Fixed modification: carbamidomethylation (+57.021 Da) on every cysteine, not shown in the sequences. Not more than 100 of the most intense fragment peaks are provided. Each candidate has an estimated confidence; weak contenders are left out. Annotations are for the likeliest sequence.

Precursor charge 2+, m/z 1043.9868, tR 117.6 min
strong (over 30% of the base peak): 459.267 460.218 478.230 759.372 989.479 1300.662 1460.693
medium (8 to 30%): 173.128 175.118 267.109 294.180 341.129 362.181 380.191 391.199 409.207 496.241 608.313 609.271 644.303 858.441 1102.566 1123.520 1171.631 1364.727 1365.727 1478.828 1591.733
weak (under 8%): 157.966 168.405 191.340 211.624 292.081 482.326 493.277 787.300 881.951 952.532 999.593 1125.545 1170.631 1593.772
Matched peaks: 175.118 y1 +R; 459.267 y4 +GQV; 759.372 y7 +GQD; 858.441 y8 +V; 989.479 y9 +M; 1102.566 y10 +I; 1300.662 y12 +PT; 1460.693 y13 +C; 1591.733 y14 +M; 409.207 b4; 496.241 b5 +S; 391.199 b4-H2O; 478.230 b5-H2O; 609.271 b6-H2O; 294.180 a3
Best hit: (pyro)-QPLSSMCPTIMVGQDGQVR
How sure: confident
Modified residues: cyclisation to pyroglutamate on the N-terminus
Calculated mass: 2085.9646 Da
Cleavages seen: 10 of 18
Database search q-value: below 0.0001
Neutral mass: 2085.959 Da

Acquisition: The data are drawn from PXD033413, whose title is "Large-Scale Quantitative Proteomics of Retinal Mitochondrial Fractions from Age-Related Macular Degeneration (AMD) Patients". Species sampled: Homo sapiens. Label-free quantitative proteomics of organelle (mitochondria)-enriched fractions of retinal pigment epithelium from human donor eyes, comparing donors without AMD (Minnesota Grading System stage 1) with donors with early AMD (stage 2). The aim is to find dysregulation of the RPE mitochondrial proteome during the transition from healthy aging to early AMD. Recorded for this sample: material: retinal pigment epithelium, organelle-enriched fraction; clinical group: no AMD (Minnesota Grading System stage 1). enzyme=trypsin. Tandem mass spectra were obtained on Orbitrap Fusion Lumos.